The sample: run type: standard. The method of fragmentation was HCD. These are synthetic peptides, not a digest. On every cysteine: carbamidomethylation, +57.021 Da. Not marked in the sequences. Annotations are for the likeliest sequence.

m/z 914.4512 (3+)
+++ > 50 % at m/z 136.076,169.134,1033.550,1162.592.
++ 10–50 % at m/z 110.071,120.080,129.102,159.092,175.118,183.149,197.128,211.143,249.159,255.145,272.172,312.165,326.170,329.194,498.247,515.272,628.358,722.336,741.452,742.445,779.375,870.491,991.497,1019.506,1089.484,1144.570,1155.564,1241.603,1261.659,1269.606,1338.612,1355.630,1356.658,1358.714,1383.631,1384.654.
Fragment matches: 175.12 = y1 +R; 272.17 = y2 +P; 329.19 = y3 +G; 515.27 = y4 +W; 628.36 = y5 +L; 741.45 = y6 +L; 870.49 = y7 +E; 1033.55 = y8 +Y; 1162.59 = y9 +E; 1261.66 = y10 +V; 1358.71 = y11 +P; 722.34 = b5; 1019.51 = b8 +PLS; 1269.61 = b10 +YS; 1383.63 = b11 +N; 255.15 = y2-NH3; 312.17 = y3-NH3; 498.25 = y4-NH3; 1144.57 = y9-H2O; 249.16 = a2; 1241.60 = a10; 169.13 = PV-CO internal; 183.15 = PL-CO internal; 197.13 = PV internal; 211.14 = PL internal; 326.17 = PVE internal; 136.08 = immonium Y; 159.09 = immonium W
Candidate: YLECRPLSYSNPVEYELLWGPR
Estimated probability: 0.99
Other contenders: none found
Mods: only the fixed ones | Chemical formula: C126H185N31O36S | Error: -0.1 ppm | Intensity explained: 81% | Cleavages seen: 14 of 21 | Measured neutral mass: 2740.332 Da | Order not fixed by the main ion series: Y1-R5, P6-S8, Y9-S10